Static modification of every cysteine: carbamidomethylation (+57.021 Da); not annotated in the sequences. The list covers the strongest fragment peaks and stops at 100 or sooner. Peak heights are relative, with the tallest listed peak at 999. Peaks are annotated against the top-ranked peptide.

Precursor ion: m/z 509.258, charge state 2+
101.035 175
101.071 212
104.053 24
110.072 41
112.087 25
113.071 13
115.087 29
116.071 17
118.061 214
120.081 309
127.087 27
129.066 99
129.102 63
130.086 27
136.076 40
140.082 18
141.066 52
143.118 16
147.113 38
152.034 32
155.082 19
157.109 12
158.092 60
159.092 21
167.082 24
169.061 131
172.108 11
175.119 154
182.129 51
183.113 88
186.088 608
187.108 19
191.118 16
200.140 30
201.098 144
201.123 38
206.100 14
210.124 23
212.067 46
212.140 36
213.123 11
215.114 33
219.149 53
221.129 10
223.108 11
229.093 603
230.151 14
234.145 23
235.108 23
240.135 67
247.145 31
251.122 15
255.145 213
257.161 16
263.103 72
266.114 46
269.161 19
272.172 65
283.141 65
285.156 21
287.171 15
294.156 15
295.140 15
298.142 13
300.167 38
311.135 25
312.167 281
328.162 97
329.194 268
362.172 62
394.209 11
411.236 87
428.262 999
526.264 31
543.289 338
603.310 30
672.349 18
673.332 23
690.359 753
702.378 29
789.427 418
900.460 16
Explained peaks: y1 +R (175.12), y2 +P (272.17), y3 +G (329.19), y4 +V (428.26), y5 +D (543.29), y6 +F (690.36), y7 +V (789.43), b1 +[Carbamyl]-G (101.04), b2 +Q (229.09), b3 +V (328.16), y1-18 (157.11), y1-17 (158.09), y2-17 (255.15), y3-17 (312.17), y4-17 (411.24), y5-17 (526.26), y6-18 (672.35), y6-17 (673.33), y8-17 (900.46), b2-17 (212.07), b3-17 (311.14), a2 (201.10), a3 (300.17), GP-28 internal (127.09), GP internal (155.08), VF-28 internal (219.15), FD-28 internal (235.11), VF internal (247.15), FD internal (263.10), VFD internal (362.17), imm(Q) (101.07), imm(R-17) (112.09), imm(F) (120.08)
Suggested sequence: [Carbamyl]-GQVFDVGPR
How sure: firm, 99%
Modifications: carbamylation on the N-terminus
Formula: C44H68N14O14
Calculated mass: 1016.5039 Da
Explained intensity: 71%
Bonds covered: 8 of 8
Source protein: Mitogen-activated protein kinase 1 (MAPK1, P28482)
Position in protein: 16-24
Species: Homo sapiens

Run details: Biological source: Homo sapiens. Conditions of this sample: clinical group: histologically normal; time: adult; material: monocytes; extract: basic reversed-phase peptide fractionation; method: basic reversed-phase fractionation, LTQ Orbitrap Velos; fraction: 14. For digestion, trypsin was used. Fragmentation method: HCD.